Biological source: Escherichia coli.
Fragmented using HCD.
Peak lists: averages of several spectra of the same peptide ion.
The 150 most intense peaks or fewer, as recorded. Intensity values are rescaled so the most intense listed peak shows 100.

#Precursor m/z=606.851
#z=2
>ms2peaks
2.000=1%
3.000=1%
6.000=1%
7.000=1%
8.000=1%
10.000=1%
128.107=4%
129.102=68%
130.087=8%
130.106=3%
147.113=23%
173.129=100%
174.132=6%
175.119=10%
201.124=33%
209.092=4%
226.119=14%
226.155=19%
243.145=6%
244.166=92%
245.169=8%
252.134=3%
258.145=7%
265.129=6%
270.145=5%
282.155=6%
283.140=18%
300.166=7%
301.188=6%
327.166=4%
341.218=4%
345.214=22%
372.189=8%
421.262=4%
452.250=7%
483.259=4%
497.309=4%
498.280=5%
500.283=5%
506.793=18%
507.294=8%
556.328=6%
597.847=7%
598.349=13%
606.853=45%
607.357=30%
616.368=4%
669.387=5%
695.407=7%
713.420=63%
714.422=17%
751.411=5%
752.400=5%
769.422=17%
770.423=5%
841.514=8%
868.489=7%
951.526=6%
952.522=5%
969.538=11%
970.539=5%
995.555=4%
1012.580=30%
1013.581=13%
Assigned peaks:
| m/z | ion |
|---|---|
| 129.10 | y1-H2O |
| 130.09 | y1-NH3 |
| 130.11 | y1-H2O 13C |
| 147.11 | y1 |
| 173.13 | a2 |
| 174.13 | a2 13C |
| 201.12 | b2 |
| 226.16 | y2-H2O |
| 243.15 | internal-NK |
| 244.17 | y2 |
| 245.17 | y2 13C |
| 252.13 | internal-PTA-H2O |
| 258.15 | b3 |
| 270.15 | internal-PTA |
| 300.17 | internal-GNK |
| 345.21 | y3 |
| 372.19 | b4 |
| 421.26 | y8(2+) |
| 483.26 | b5-NH3 |
| 497.31 | y5-H2O |
| 500.28 | b5 |
| 506.79 | y10(2+) |
| 507.29 | y10(2+) 13C |
| 556.33 | y11(2+) |
| 597.85 | prec-H2O(2+) |
| 606.85 | prec(2+) |
| 607.36 | prec(2+) 13C |
| 616.37 | y6 |
| 695.41 | y7-H2O |
| 713.42 | y7 |
| 714.42 | y7 13C |
| 751.41 | b8-H2O |
| 752.40 | b8-NH3 |
| 769.42 | b8 |
| 770.42 | b8 13C |
| 841.51 | y8 |
| 868.49 | b9 |
| 951.53 | b10-H2O |
| 952.52 | b10-H2O 13C |
| 969.54 | b10 |
| 970.54 | b10 13C |
| 995.56 | y10-NH3 |
| 1012.58 | y10 |
| 1013.58 | y10 13C |
Peptide matches:
* TVGNKPTAVTPK | very strong, 99%
Modifications: none | Cleavages seen: 10 of 11 | Residues the ladder does not order: T7-A8